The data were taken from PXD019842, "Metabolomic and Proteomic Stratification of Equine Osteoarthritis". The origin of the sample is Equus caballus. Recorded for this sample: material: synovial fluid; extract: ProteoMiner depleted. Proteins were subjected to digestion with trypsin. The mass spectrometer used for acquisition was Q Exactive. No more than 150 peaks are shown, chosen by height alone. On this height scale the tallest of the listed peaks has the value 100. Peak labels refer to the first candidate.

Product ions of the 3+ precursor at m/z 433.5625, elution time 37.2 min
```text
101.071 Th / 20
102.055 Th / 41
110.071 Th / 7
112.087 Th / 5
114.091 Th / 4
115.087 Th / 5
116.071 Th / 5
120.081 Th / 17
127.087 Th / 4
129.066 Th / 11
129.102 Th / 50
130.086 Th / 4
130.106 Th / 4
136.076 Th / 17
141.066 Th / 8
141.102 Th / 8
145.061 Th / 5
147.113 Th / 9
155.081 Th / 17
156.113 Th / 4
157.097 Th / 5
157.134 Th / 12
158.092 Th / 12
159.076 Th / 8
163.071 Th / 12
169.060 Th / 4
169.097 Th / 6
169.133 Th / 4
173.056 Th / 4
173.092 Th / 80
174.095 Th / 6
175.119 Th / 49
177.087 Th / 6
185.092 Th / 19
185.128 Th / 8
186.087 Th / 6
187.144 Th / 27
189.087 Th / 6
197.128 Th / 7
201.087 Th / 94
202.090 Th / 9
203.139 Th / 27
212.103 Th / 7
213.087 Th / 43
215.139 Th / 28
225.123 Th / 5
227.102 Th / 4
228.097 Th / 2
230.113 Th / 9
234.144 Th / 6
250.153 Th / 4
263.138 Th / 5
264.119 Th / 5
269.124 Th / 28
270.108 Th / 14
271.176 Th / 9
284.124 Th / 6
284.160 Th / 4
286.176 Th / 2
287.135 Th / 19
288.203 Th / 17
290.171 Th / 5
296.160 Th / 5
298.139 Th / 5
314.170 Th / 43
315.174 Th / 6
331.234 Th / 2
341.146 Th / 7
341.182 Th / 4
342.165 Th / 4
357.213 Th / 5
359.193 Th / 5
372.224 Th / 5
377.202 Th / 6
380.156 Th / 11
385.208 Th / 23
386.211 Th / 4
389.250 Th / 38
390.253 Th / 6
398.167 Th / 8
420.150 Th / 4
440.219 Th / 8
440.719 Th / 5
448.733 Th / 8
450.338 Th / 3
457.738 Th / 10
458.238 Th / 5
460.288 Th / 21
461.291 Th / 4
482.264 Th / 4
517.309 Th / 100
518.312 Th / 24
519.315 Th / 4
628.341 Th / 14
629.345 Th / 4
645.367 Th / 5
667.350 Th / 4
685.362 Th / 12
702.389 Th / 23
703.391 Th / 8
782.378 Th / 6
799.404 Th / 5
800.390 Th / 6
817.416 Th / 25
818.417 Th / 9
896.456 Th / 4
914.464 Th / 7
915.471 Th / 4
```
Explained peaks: y1 +R at 175.119, y2 +L at 288.203, y3 +T at 389.250, y4 +A at 460.288, y5 +G at 517.309, y6 +Q at 645.367, y7 +G at 702.389, y8 +D at 817.416, y9 +P at 914.464, y9++ at 457.738, b2 +AE at 201.087, b3 +L at 314.170, b4 +A at 385.208, b5 +P at 482.264, y1-NH3 at 158.092, y2-NH3 at 271.176, y3-NH3 at 372.224, y5-H2O++ at 250.153, y6-NH3 at 628.341, y7-NH3 at 685.362, y8-H2O at 799.404, y8-NH3 at 800.390, y9-H2O at 896.456, y9-H2O++ at 448.733, b3-H2O at 296.160, a2 at 173.092, a3 at 286.176, a4 at 357.213, int GA at 129.066, int AP-CO at 141.102, int DG-CO at 145.061, int LA-CO at 157.134, int AP at 169.097, int DG at 173.056, int PD-CO at 185.092, int LA at 185.128, int GQ at 186.087, int TL-CO at 187.144, int TL-H2O at 197.128, int GAT-H2O at 212.103, int PD at 213.087, int TL at 215.139, int GAT at 230.113, int PDG at 270.108, int APD at 284.124, int APDG at 341.146, int PDGQ at 398.167, immonium Q at 101.071, immonium E at 102.055, immonium R-NH3 at 112.087, a2 iso1 at 174.095, b2 iso1 at 202.090, b3 iso1 at 315.174, b4 iso1 at 386.211, y3 iso1 at 390.253, y9++ iso1 at 458.238, y4 iso1 at 461.291, y5 iso1 at 518.312, y5 iso2 at 519.315, y6-NH3 iso1 at 629.345, y7 iso1 at 703.391, y8 iso1 at 818.417, y9 iso1 at 915.471
Shortlist: {"AELAPDGQGATLR": "99%"}
PTMs: none; Formula: C54H91N17O20; Theoretical neutral mass: 1297.6626 Da; Mass error: +2.3 ppm